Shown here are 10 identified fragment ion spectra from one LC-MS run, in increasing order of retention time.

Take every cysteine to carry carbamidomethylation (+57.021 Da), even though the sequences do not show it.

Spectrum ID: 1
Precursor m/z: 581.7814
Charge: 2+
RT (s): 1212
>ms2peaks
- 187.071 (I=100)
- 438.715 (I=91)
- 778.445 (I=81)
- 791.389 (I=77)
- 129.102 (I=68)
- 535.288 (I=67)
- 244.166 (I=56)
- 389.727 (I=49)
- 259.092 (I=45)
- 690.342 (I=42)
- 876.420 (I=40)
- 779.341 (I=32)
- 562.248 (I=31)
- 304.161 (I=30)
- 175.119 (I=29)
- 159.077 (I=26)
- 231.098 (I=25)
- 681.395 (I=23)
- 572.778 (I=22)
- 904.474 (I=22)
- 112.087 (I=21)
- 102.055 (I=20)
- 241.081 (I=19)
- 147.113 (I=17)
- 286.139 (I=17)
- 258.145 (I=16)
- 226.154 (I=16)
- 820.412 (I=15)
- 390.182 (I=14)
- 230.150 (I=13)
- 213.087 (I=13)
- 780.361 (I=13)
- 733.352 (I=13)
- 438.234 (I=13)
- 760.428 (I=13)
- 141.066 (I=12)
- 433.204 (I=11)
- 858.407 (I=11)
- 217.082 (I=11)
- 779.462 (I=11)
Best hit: EEITKEEER
Posterior probability: 99%
PTMs: none
Protein: RNA-binding protein 26 (RBM26, Q5T8P6)
Matched peaks: 175.119 -> y1, 304.161 -> y2, 433.204 -> y3, 562.248 -> y4, 690.342 -> y5, 791.389 -> y6, 904.474 -> y7, 259.092 -> b2, 241.081 -> b2-H2O, 102.055 -> a1, 231.098 -> a2, 572.778 -> precursor-H2O++, 112.087 -> Imm-R-NH3

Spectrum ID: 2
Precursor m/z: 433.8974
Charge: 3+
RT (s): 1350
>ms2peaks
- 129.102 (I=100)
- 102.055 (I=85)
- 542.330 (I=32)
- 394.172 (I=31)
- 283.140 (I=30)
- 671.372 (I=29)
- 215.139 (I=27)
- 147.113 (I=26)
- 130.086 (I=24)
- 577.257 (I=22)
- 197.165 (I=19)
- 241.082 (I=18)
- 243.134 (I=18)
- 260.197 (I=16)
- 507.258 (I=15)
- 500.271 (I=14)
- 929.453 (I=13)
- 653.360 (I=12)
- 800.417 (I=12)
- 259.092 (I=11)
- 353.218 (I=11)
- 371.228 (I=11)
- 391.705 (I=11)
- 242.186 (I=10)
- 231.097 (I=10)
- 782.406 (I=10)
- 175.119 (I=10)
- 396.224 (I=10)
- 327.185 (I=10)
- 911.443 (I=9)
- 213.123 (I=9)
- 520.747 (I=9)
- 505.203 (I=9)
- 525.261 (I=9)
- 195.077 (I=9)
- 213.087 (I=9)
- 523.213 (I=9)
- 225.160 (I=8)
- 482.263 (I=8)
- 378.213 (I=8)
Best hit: KLEEYETLFK
Posterior probability: 90%
PTMs: none
Protein: Disabled homolog 2-interacting protein (DAB2IP, Q5VWQ8)
Matched peaks: 147.113 -> y1, 800.417 -> y6, 929.453 -> y7, 242.186 -> b2, 371.228 -> b3, 500.271 -> b4, 129.102 -> y1-H2O, 130.086 -> y1-NH3, 782.406 -> y6-H2O, 391.705 -> y6-H2O++, 911.443 -> y7-H2O, 520.747 -> y8-H2O++, 225.160 -> b2-NH3, 353.218 -> b3-H2O, 482.263 -> b4-H2O, 102.055 -> Imm-E

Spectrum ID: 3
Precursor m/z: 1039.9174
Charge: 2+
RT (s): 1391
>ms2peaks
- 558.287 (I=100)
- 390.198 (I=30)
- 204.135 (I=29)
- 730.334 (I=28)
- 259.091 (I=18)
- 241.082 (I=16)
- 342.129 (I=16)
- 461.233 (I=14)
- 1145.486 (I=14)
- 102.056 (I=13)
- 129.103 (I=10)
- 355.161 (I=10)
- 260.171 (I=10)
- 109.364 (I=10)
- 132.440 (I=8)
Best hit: ETEEQDSDSAEQGDPAGEGK
Posterior probability: 90%
PTMs: none
Protein: Tripartite motif-containing protein 16 (TRIM16, O95361)
Matched peaks: 204.135 -> y2, 390.198 -> y4, 461.233 -> y5, 558.287 -> y6, 730.334 -> y8, 1145.486 -> y12, 129.103 -> y1-H2O, 342.129 -> b3-H2O, 102.056 -> a1, 241.082 -> internal EE-H2O, 259.091 -> internal EE, 355.161 -> internal PAGE

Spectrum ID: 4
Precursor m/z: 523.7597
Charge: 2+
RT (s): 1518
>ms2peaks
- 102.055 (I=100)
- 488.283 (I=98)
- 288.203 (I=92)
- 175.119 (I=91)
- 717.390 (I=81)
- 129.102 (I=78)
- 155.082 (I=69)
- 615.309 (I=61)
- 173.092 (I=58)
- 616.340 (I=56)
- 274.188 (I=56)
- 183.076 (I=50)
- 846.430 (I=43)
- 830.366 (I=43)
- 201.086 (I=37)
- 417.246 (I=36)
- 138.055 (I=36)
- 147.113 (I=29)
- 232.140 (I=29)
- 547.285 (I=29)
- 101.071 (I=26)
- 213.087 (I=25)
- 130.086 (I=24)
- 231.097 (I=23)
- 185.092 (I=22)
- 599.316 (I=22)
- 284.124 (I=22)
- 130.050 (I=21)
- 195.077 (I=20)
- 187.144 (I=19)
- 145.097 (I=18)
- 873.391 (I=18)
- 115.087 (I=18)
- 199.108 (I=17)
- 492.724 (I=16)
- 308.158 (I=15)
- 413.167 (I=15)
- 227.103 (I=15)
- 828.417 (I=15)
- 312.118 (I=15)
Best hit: EAETQAEIR
Posterior probability: 99%
PTMs: none
Protein: Ecotropic viral integration site 5 protein homolog (EVI5, O60447)
Matched peaks: 175.119 -> y1, 288.203 -> y2, 417.246 -> y3, 488.283 -> y4, 616.340 -> y5, 717.390 -> y6, 846.430 -> y7, 201.086 -> b2, 599.316 -> y5-NH3, 828.417 -> y7-H2O, 183.076 -> b2-H2O, 312.118 -> b3-H2O, 413.167 -> b4-H2O, 102.055 -> a1, 173.092 -> a2, 213.087 -> internal ET-H2O, 231.097 -> internal ET, 101.071 -> Imm-Q

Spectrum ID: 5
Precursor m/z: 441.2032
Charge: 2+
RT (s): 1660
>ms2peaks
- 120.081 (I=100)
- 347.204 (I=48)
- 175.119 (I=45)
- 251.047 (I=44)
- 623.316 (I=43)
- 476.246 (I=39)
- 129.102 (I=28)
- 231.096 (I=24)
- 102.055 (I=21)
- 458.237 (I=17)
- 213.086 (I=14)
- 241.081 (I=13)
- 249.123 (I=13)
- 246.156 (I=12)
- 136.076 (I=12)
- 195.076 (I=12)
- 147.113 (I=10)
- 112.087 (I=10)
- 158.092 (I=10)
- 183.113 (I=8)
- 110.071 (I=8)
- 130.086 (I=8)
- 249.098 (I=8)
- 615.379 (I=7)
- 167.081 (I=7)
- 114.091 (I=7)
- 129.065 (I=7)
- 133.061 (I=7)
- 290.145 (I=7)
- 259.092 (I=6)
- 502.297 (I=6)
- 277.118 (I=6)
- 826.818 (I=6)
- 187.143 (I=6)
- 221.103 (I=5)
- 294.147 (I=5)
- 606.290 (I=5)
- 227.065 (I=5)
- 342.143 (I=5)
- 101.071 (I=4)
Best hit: EEFETAR
Posterior probability: 99%
PTMs: none
Protein: Nesprin-1 (SYNE1, Q8NF91)
Matched peaks: 175.119 -> y1, 246.156 -> y2, 347.204 -> y3, 476.246 -> y4, 623.316 -> y5, 259.092 -> b2, 158.092 -> y1-NH3, 458.237 -> y4-H2O, 606.290 -> y5-NH3, 241.081 -> b2-H2O, 102.055 -> a1, 231.096 -> a2, 249.123 -> internal EF-CO, 277.118 -> internal EF, 112.087 -> Imm-R-NH3, 120.081 -> Imm-F

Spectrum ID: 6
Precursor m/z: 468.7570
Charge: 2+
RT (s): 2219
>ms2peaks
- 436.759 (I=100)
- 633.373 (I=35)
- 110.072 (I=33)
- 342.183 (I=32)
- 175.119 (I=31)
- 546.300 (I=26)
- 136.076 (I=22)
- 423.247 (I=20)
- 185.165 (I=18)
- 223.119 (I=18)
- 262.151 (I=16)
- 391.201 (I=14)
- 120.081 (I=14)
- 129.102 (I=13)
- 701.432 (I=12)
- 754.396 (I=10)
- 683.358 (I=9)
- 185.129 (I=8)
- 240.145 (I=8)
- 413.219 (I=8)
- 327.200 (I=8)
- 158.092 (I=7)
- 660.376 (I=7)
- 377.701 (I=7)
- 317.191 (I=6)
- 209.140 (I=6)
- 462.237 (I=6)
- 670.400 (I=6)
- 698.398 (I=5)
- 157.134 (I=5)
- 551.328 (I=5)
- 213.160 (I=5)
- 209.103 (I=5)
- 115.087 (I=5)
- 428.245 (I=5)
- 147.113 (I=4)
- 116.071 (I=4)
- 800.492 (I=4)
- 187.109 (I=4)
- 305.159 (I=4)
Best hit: M(+15.99)RPTLFR
Posterior probability: 90%
PTMs: oxidation on M1
Protein: ADP-ribosylation factor-binding protein GGA1 (GGA1, Q9UJY5)
Matched peaks: 175.119 -> y1, 633.373 -> y5, 317.191 -> y5++, 158.092 -> y1-NH3, 305.159 -> y2-NH3, 240.145 -> b2-CH4SO, 551.328 -> b5-CH4SO, 698.398 -> b6-CH4SO, 436.759 -> precursor-CH4SO++, 120.081 -> Imm-F

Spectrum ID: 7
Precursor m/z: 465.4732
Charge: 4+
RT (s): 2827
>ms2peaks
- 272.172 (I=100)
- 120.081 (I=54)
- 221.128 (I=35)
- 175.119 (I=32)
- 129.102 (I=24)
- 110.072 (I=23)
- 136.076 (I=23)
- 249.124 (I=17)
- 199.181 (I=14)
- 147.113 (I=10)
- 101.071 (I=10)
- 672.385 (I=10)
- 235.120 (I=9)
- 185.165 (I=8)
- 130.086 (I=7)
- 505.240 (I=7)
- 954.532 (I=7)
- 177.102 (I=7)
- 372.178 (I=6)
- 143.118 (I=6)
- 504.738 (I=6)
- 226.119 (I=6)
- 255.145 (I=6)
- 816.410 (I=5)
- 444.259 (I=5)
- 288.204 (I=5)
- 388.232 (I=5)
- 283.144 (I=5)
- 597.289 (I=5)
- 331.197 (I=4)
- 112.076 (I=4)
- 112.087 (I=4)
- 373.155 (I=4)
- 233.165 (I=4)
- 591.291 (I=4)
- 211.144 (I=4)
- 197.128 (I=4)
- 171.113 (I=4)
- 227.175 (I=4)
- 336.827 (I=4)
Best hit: TFYPHHPQM(+15.99)LGFDPR
Posterior probability: 90%
PTMs: oxidation on M9
Protein: Protein PRRC2B (PRRC2B, Q5JSZ5)
Matched peaks: 175.119 -> y1, 272.172 -> y2, 591.291 -> y5, 249.124 -> b2, 504.738 -> b8++, 336.827 -> b8+++, 255.145 -> y2-NH3, 221.128 -> a2, 143.118 -> internal LG-CO, 171.113 -> internal LG, 226.119 -> internal PQ, 235.120 -> internal PH, 372.178 -> internal PHH, 373.155 -> internal PQM(+15.99), 597.289 -> internal PHHPQ, 101.071 -> Imm-Q, 110.072 -> Imm-H, 112.087 -> Imm-R-NH3, 120.081 -> Imm-F, 136.076 -> Imm-Y

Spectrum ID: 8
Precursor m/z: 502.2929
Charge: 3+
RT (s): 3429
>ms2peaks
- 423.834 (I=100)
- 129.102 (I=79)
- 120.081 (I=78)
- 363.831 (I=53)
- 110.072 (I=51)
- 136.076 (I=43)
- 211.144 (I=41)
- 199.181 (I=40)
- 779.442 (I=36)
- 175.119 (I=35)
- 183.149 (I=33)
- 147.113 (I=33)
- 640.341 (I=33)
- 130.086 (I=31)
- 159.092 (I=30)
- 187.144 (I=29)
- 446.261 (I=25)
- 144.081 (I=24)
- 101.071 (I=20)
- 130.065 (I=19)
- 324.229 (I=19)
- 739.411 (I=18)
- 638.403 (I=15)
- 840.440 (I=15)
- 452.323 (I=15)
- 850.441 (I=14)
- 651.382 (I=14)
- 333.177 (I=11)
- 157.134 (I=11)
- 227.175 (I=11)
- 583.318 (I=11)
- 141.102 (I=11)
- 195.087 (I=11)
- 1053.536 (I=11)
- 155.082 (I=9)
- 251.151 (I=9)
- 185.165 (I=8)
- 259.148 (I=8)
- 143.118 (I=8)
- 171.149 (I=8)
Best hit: KPLLWQVGHLGEK
Posterior probability: 99%
PTMs: none
Protein: Fatty acid 2-hydroxylase (FA2H, Q7L5A8)
Matched peaks: 147.113 -> y1, 333.177 -> y3, 446.261 -> y4, 583.318 -> y5, 640.341 -> y6, 739.411 -> y7, 452.323 -> b4, 638.403 -> b5, 129.102 -> y1-H2O, 130.086 -> y1-NH3, 850.441 -> y8-NH3, 324.229 -> internal PLL, 101.071 -> Imm-Q, 110.072 -> Imm-H, 159.092 -> Imm-W

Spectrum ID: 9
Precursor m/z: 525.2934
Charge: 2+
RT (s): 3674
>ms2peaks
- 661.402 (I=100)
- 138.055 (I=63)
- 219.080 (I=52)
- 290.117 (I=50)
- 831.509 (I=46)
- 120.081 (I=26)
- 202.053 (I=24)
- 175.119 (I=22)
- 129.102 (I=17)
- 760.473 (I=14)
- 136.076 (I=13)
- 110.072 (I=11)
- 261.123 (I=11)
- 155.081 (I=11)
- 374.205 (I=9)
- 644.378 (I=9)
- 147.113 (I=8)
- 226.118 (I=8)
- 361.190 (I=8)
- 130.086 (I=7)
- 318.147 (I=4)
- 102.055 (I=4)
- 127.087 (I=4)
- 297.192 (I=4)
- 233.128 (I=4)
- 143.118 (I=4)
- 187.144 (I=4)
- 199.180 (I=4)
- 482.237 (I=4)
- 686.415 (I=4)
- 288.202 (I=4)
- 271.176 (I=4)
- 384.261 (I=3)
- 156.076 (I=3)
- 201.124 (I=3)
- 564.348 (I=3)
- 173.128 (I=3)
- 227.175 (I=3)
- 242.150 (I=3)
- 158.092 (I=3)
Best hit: AM(+15.99)AVPYLLR
Posterior probability: 99%
PTMs: oxidation on M2
Protein: Melanophilin (MLPH, Q9BV36)
Matched peaks: 175.119 -> y1, 288.202 -> y2, 564.348 -> y4, 661.402 -> y5, 760.473 -> y6, 831.509 -> y7, 219.080 -> b2, 290.117 -> b3, 158.092 -> y1-NH3, 271.176 -> y2-NH3, 384.261 -> y3-NH3, 644.378 -> y5-NH3, 155.081 -> b2-CH4SO, 226.118 -> b3-CH4SO, 199.180 -> internal LL-CO, 227.175 -> internal LL, 233.128 -> internal PY-CO, 261.123 -> internal PY, 318.147 -> internal M(+15.99)AV, 374.205 -> internal PYL, 136.076 -> Imm-Y

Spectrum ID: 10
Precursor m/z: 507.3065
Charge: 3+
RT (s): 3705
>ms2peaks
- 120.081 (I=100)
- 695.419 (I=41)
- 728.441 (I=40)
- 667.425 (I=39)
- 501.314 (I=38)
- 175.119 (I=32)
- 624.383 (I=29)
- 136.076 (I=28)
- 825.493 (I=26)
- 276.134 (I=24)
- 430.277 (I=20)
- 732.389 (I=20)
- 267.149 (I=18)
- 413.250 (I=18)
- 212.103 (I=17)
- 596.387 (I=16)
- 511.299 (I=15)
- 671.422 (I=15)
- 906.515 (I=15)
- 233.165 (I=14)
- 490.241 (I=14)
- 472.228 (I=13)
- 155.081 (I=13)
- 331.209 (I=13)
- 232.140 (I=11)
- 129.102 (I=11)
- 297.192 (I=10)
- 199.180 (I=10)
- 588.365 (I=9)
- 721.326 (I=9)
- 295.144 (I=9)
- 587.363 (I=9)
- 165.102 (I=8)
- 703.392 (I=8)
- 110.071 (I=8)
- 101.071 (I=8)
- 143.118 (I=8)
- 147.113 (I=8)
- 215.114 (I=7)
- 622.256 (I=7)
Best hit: RPSLGLAPGGLAVVGR
Posterior probability: 99%
PTMs: none
Protein: Protein Wiz (WIZ, O95785)
Matched peaks: 175.119 -> y1, 232.140 -> y2, 331.209 -> y3, 430.277 -> y4, 501.314 -> y5, 671.422 -> y7, 728.441 -> y8, 825.493 -> y9, 413.250 -> y9++, 511.299 -> b5, 624.383 -> b6, 695.419 -> b7, 906.515 -> b10, 215.114 -> y2-NH3, 596.387 -> a6, 667.425 -> a7, 155.081 -> internal PG, 212.103 -> internal PGG

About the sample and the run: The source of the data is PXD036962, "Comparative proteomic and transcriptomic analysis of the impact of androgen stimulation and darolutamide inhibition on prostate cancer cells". Taxon: Homo sapiens. Experimental condition: strain: VCaP; material: prostate cancer cell line. Peptides were produced with trypsin as the protease. Acquisition details: instrument Q Exactive Plus, fragmentation HCD.